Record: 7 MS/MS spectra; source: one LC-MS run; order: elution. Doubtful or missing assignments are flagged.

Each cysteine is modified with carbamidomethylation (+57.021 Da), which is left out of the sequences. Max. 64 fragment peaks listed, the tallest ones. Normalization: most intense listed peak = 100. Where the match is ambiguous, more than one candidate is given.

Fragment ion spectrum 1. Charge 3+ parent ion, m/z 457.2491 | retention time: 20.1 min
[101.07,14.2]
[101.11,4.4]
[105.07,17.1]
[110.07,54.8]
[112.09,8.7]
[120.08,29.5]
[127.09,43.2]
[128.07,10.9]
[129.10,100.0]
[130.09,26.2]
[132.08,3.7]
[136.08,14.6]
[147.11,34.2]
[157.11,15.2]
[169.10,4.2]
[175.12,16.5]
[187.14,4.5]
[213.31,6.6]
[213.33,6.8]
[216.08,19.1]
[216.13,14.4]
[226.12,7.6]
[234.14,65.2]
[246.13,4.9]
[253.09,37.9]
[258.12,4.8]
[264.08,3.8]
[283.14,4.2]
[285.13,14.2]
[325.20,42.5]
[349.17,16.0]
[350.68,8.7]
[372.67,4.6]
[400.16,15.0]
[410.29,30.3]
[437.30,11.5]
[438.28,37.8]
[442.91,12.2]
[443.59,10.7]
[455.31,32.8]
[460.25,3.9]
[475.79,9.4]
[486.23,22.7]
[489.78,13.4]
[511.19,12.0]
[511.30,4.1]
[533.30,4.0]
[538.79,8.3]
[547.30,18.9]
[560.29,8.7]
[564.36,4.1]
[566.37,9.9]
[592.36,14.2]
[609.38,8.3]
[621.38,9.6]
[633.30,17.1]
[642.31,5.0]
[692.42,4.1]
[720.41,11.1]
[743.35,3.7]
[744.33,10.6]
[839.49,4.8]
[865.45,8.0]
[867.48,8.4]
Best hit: RPAIK(carb)QFHDSK (90%)
Modifications: carbamylation on K5 | Formula: C60H96N20O17 | Monoisotopic mass: 1368.7262 Da | Mass error: -0.6 ppm | Cleavages seen: 8 of 10 | Organism: Dreissena polymorpha
Peak labels: {"101.07": "immonium Q", "101.11": "immonium K", "110.07": "immonium H", "112.09": "immonium R-NH3", "120.08": "immonium F", "129.10": "y_1-H2O", "130.09": "y_1-NH3", "147.11": "y_1", "169.10": "internal PA", "216.13": "y_2-H2O", "234.14": "y_2", "253.09": "internal HD", "285.13": "internal FH", "325.20": "b_3", "349.17": "y_3", "372.67": "y_6-NH3++", "400.16": "internal FHD", "410.29": "a_4", "438.28": "b_4", "486.23": "y_4", "560.29": "b_9-NH3++", "592.36": "b_5-NH3", "609.38": "b_5", "633.30": "y_5", "720.41": "b_6-NH3", "743.35": "y_6-H2O", "744.33": "y_6-NH3", "867.48": "b_7-NH3"}

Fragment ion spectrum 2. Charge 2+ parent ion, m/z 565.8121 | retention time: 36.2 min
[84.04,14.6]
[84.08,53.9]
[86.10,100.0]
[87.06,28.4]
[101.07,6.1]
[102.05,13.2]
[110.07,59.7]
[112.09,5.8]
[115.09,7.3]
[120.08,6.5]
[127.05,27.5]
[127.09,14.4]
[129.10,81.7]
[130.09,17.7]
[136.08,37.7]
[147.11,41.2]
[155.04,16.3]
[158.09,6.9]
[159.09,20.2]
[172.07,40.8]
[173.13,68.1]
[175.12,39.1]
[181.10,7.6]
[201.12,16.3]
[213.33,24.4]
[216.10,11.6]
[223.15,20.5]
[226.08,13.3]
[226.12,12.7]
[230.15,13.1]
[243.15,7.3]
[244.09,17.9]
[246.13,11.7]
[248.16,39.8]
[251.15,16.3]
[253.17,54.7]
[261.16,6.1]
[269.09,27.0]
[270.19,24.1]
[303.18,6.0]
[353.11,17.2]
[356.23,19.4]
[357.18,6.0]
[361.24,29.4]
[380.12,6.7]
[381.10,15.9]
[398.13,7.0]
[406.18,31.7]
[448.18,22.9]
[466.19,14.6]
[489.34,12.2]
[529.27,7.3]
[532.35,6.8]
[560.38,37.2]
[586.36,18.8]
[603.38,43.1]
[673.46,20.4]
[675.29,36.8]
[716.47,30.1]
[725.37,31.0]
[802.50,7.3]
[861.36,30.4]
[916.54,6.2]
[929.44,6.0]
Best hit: GNNEIAK(carb)ITK (90%)
Modifications: carbamylation on K7 | Formula: C47H83N15O17 | Monoisotopic mass: 1129.6091 Da | Mass error: +0.5 ppm | Cleavages seen: 7 of 9 | Organism: Dreissena polymorpha
Peak labels: {"84.04": "immonium E-H2O", "84.08": "immonium K-NH3", "86.10": "immonium L/I", "87.06": "immonium N", "102.05": "immonium E", "129.10": "y_1-H2O", "130.09": "y_1-NH3", "147.11": "y_1", "155.04": "b_2-NH3", "172.07": "b_2", "230.15": "y_2-H2O", "248.16": "y_2", "269.09": "b_3-NH3", "356.23": "internal IAK(carb)", "357.18": "internal NEI", "361.24": "y_3", "398.13": "b_4-NH3", "532.35": "y_4", "586.36": "y_5-NH3", "603.38": "y_5", "716.47": "y_6"}

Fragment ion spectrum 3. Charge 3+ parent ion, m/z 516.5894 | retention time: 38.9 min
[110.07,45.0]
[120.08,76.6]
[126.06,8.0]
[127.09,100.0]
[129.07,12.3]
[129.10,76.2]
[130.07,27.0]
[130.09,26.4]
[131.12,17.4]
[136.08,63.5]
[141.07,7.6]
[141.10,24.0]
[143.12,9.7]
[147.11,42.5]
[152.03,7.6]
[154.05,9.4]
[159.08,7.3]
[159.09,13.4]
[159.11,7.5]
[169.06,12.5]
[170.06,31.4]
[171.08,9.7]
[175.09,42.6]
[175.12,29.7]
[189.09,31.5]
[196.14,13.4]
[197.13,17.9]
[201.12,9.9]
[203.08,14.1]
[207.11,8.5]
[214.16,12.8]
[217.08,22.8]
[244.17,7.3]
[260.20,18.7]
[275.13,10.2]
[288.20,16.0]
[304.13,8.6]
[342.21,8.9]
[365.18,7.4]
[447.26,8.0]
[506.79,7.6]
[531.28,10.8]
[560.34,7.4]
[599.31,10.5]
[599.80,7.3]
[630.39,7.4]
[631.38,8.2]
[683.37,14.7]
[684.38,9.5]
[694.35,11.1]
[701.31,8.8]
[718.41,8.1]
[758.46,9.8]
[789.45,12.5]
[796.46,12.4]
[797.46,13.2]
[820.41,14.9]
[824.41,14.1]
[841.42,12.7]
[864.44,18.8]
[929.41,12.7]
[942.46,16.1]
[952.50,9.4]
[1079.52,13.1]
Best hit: AMFSSAKNESYALK as its M+1 isotope (85%)
Modifications: none | Formula: C68H107N17O22S | Monoisotopic mass: 1545.7497 Da | Cleavages seen: 6 of 13 | Organism: Dreissena polymorpha
Peak labels: {"120.08": "immonium F", "129.10": "y_1-H2O", "130.09": "y_1-NH3", "136.08": "immonium Y", "147.11": "y_1", "175.09": "a_2", "203.08": "b_2", "260.20": "y_2", "599.31": "y_11++", "824.41": "y_7", "952.50": "y_8"}

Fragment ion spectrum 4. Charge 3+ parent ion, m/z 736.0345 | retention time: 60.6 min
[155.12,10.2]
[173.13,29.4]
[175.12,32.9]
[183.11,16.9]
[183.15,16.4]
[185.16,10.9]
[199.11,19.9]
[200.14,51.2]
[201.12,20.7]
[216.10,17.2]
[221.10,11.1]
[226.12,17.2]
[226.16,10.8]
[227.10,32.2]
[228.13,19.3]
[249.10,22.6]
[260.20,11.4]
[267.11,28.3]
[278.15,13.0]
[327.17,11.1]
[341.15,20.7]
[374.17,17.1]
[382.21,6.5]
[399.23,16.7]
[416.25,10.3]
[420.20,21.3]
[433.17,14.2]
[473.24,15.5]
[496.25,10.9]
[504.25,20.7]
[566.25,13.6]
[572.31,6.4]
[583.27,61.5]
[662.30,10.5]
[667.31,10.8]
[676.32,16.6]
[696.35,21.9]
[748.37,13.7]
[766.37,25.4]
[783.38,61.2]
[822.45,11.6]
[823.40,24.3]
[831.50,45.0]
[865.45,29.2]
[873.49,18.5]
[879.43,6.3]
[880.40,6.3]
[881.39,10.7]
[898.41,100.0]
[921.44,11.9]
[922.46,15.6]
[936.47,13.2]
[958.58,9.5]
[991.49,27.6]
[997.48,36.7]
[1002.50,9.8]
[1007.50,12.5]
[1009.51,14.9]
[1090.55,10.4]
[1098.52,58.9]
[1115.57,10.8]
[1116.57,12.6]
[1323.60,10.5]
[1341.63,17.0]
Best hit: AEHGK(carb)TVVGSVTVDSIYGGMR (90%)
Modifications: carbamylation on K5 | Formula: C93H152N28O32S | Monoisotopic mass: 2205.0848 Da | Mass error: -1.4 ppm | Cleavages seen: 13 of 20
Peak labels: {"173.13": "internal TV-CO", "175.12": "y_1", "183.11": "internal TV-H2O", "201.12": "internal TV", "249.10": "internal EH-H2O", "267.11": "internal EH", "420.20": "y_4", "496.25": "b_10-H2O++", "583.27": "y_5", "667.31": "b_6", "696.35": "y_6", "748.37": "b_7-H2O", "766.37": "b_7", "783.38": "y_7", "865.45": "b_8", "880.40": "y_8-H2O", "898.41": "y_8", "922.46": "b_9", "991.49": "b_10-H2O", "997.48": "y_9", "1007.50": "b_20-H2O++", "1009.51": "b_10", "1090.55": "b_11-H2O", "1098.52": "y_10", "1341.63": "y_13"}

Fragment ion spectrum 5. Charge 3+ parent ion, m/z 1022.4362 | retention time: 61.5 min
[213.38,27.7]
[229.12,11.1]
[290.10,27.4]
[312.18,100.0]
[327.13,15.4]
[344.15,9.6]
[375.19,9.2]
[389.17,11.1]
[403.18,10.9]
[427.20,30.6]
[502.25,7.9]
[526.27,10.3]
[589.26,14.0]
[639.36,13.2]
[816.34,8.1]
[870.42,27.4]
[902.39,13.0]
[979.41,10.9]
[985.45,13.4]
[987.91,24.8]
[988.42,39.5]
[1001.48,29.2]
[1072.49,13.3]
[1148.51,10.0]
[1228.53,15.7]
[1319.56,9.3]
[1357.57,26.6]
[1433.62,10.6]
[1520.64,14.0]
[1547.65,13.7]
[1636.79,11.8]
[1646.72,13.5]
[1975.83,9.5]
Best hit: VSSDLWSEGEPNDQYENEDCALVDHR as its M+1 isotope (85%)
Modifications: only the fixed ones | Formula: C127H186N36O51S | Monoisotopic mass: 3063.2788 Da | Cleavages seen: 12 of 25
Peak labels: {"229.12": "internal DL", "290.10": "internal SSD", "312.18": "y_2", "327.13": "internal PND", "389.17": "b_4", "403.18": "internal SSDL", "427.20": "y_3", "502.25": "b_5", "526.27": "y_4", "639.36": "y_5", "816.34": "y_13-NH3++", "870.42": "y_7", "979.41": "y_16-NH3++", "985.45": "y_8", "987.91": "y_16++", "988.42": "y_16++ isotope", "1228.53": "y_10", "1357.57": "y_11", "1520.64": "y_12"}

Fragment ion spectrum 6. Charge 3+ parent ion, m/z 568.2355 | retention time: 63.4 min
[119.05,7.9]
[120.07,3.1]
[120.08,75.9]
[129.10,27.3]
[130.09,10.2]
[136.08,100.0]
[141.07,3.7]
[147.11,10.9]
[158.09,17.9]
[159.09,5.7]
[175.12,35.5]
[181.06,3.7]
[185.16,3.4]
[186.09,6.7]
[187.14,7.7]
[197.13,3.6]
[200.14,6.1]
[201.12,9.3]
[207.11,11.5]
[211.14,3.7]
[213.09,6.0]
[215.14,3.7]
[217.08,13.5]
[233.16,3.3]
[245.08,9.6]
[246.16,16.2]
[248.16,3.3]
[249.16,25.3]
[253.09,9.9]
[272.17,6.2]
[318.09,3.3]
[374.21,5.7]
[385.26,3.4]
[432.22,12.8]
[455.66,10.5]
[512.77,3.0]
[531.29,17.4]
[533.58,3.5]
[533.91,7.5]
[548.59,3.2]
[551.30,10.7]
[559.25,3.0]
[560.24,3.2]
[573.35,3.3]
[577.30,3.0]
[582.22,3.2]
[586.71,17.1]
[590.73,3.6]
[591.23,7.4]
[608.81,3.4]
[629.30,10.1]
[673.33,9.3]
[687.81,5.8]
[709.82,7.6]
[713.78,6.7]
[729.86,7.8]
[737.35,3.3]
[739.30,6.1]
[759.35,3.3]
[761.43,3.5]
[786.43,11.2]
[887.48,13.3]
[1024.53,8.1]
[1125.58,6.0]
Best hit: YLSDTYEFDVGEAR, carrying a calcium ion in place of two protons (+37.947 Da) at an undetermined site (40%)
Peak labels: {"120.08": "immonium F", "136.08": "immonium Y", "158.09": "y_1-NH3", "175.12": "y_1", "201.12": "internal LS", "217.08": "internal DT", "246.16": "y_2", "249.16": "a_2", "432.22": "y_4", "531.29": "y_5", "629.30": "y_6-NH3", "713.78": "y_12++"}

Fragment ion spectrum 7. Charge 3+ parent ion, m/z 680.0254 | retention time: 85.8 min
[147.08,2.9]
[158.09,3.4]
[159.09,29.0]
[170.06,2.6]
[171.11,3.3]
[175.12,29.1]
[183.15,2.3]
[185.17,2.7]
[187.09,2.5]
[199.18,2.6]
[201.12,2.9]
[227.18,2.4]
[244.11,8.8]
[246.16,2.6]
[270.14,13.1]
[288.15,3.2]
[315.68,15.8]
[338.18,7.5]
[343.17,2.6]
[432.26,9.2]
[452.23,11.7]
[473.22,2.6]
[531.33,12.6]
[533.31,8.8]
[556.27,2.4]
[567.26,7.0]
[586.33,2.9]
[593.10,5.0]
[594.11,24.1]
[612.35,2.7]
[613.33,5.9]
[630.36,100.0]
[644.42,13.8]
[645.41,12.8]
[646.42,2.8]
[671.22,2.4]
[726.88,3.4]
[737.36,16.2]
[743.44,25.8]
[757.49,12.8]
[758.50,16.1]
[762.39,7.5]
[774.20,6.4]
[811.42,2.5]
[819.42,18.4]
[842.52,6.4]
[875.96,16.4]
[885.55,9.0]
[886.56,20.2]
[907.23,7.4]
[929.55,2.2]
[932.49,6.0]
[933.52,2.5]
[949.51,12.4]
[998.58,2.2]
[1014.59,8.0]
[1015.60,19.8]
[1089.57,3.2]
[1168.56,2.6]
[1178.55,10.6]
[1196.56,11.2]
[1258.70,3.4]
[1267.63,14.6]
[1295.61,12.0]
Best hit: SSLLNALLDCSVLPTSGIR and a sodium ion in place of a proton (+21.982 Da), position not fixed by the fragments (90%)
Organism: Dreissena polymorpha
Peak labels: {"147.08": "a_2", "158.09": "y_1-NH3", "171.11": "internal GI", "175.12": "y_1", "199.18": "internal LL-CO", "201.12": "internal SL", "227.18": "internal LL", "270.14": "b_3-H2O", "288.15": "b_3", "315.68": "y_6++", "432.26": "y_4", "533.31": "y_5", "586.33": "b_6", "612.35": "y_6-H2O", "613.33": "y_6-NH3", "630.36": "y_6", "726.88": "y_13++", "743.44": "y_7", "762.39": "y_14++", "819.42": "y_15++", "842.52": "y_8", "875.96": "y_16++", "929.55": "y_9", "932.49": "y_17++", "949.51": "b_9", "1089.57": "y_10", "1178.55": "b_11-H2O", "1196.56": "b_11", "1267.63": "a_12", "1295.61": "b_12"}

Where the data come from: The sample was obtained from Dreissena polymorpha. Digestion protease: trypsin. The instrument used was Q Exactive.